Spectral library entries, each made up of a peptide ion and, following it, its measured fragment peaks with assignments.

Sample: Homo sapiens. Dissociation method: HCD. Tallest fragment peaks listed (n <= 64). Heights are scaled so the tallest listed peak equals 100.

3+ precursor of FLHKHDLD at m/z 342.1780
110.071	12	Imm-H
116.034	3	y_1-H2O
120.081	100	Imm-F
129.102	2	?
134.045	19	y_1
155.092	1	?
166.060	4	?
201.123	6	?
223.154	3	internal-LH-CO
229.118	2	y_2-H2O
231.123	4	?
233.164	26	a_2
234.123	4	?
247.127	6	y_2
248.149	1	?
250.621	3	?
251.150	12	internal-LH
253.093	5	internal-HD
259.626	8	?
261.159	5	b_2
266.161	6	internal-HK
280.175	1	?
282.976	3	?
284.008	1	?
301.138	3	?
302.171	16	?
307.163	5	?
316.168	26	?
323.183	1	b_5-H2O²⁺
324.261	2	?
325.173	1	?
353.709	3	?
358.714	10	?
363.705	3	?
366.175	3	internal-HDL
372.711	11	?
373.680	8	y_6-H2O²⁺
375.705	1	?
379.243	3	internal-LHK
381.186	6	b_6-NH3²⁺
382.687	38	y_6²⁺
385.209	4	?
389.702	13	b_6²⁺
398.217	5	b_3
402.710	1	?
421.712	1	?
430.223	5	y_7-H2O²⁺
432.248	6	?
439.229	29	y_7²⁺
446.242	3	b_7²⁺
466.275	1	?
471.277	1	?
494.272	6	internal-KHDL
498.292	2	?
499.214	6	y_4
500.230	3	?
518.245	14	internal-HKHD
522.267	1	?
603.336	1	?
613.315	3	?
627.309	12	y_5
631.328	11	?
764.361	1	y_6
778.393	4	b_6
Assignment confidence: 99%

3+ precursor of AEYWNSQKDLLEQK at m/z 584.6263
101.071	13	Imm-Q
102.055	62	Imm-E
110.060	6	?
110.072	27	?
116.071	11	?
119.049	3	?
120.081	17	?
127.087	3	?
129.066	9	?
129.103	68	y_1-H2O
130.066	13	?
130.086	18	y_1-NH3
132.081	12	?
136.076	99	Imm-Y
138.055	4	?
147.113	21	y_1
155.082	35	?
159.092	63	Imm-W
170.060	7	?
173.092	100	a_2
187.087	7	?
191.082	39	?
201.087	42	b_2
201.124	13	internal-DL-CO
213.124	42	?
214.098	6	?
216.098	10	internal-SQ
229.118	7	internal-DL
239.151	8	?
240.098	7	?
240.135	16	?
243.134	3	internal-LE
244.129	4	internal-KD
257.161	18	y_2-H2O
258.145	34	y_2-NH3
265.118	7	?
275.172	13	y_2
284.103	10	?
301.130	7	internal-WN
322.155	30	internal-YW-CO
350.151	18	internal-YW
369.177	11	?
386.204	22	y_3-H2O
404.214	8	y_3
466.241	7	?
471.246	3	internal-DLLE
517.299	15	y_4
544.800	3	y_9²⁺
556.236	4	?
573.263	7	?
579.325	6	?
599.342	6	?
601.822	7	y_10²⁺
630.382	11	y_5
686.349	4	y_11-NH3²⁺
694.861	6	y_11²⁺
695.365	6	y_11²⁺ 13C
745.410	16	y_6
776.395	5	y_12²⁺
873.504	12	y_7
922.408	3	?
1088.596	11	y_9
1185.612	6	y_10-NH3
1202.633	7	y_10
Assignment confidence: 99%